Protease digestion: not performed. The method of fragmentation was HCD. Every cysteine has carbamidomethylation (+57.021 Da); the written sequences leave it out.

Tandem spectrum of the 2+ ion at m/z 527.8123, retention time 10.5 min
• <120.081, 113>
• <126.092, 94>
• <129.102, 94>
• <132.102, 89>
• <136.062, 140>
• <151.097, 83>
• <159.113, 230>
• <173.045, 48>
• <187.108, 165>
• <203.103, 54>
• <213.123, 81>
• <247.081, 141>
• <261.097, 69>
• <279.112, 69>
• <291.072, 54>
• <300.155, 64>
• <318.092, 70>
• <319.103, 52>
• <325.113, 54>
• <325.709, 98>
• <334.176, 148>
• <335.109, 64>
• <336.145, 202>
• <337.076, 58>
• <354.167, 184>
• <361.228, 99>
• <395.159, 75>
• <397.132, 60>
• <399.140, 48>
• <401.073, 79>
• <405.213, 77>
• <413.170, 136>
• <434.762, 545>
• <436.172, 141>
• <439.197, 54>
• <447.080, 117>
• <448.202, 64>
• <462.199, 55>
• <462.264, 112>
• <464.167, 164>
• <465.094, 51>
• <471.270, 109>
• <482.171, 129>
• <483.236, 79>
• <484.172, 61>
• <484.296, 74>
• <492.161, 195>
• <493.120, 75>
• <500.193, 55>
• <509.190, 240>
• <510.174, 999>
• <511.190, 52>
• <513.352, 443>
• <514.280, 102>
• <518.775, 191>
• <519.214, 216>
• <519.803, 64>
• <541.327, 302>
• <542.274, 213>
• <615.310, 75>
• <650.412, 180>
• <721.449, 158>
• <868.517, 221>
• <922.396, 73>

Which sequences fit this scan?
#1 SVFAHPRKL, 99%

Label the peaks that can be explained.
132.102 y1+
513.352 y4+
650.412 y5+
325.709 y5++
721.449 y6+
361.228 y6++
868.517 y7+
434.762 y7++
484.296 y8++
187.108 b2+
334.176 b3+
405.213 b4+
542.274 b5+
462.264 b8++
159.113 a2+
514.280 a5+
120.081 immonium F

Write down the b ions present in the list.
b2, b3, b4, b5 and b8.

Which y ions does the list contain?
y1, y4, y5, y6, y7 and y8.